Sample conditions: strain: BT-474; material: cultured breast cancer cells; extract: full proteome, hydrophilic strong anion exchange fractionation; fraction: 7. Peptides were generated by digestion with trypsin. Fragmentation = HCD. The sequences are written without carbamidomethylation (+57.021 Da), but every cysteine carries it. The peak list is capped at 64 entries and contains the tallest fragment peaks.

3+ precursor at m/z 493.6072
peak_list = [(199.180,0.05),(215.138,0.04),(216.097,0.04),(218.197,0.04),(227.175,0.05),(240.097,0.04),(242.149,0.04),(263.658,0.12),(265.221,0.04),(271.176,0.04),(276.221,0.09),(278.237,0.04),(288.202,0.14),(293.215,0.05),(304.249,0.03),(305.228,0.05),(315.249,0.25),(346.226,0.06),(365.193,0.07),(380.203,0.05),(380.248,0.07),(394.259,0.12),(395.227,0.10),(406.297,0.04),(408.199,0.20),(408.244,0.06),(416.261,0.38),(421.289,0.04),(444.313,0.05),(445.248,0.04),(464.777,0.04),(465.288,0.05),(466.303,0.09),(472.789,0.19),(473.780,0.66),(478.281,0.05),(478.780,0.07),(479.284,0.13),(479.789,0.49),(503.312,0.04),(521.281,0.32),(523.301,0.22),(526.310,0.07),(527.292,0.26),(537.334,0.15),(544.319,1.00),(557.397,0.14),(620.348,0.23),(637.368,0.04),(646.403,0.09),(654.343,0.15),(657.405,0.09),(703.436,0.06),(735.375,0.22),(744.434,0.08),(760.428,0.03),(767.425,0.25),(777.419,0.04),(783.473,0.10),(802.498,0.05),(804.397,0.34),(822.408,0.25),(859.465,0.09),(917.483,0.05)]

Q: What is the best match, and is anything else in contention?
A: [Carbamyl]-LNHLVDSLQQLR, probability 0.99

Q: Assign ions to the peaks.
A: 288.202 = y2; 416.261 = y3; 544.319 = y4; 657.405 = y5; 744.434 = y6; 859.465 = y7; 408.199 = b3; 521.281 = b4; 620.348 = b5; 735.375 = b6; 822.408 = b7; 271.176 = y2-NH3; 526.310 = y4-H2O; 527.292 = y4-NH3; 804.397 = b7-H2O; 917.483 = b8-H2O; 380.203 = a3; 242.149 = LQ internal; 365.193 = NHL internal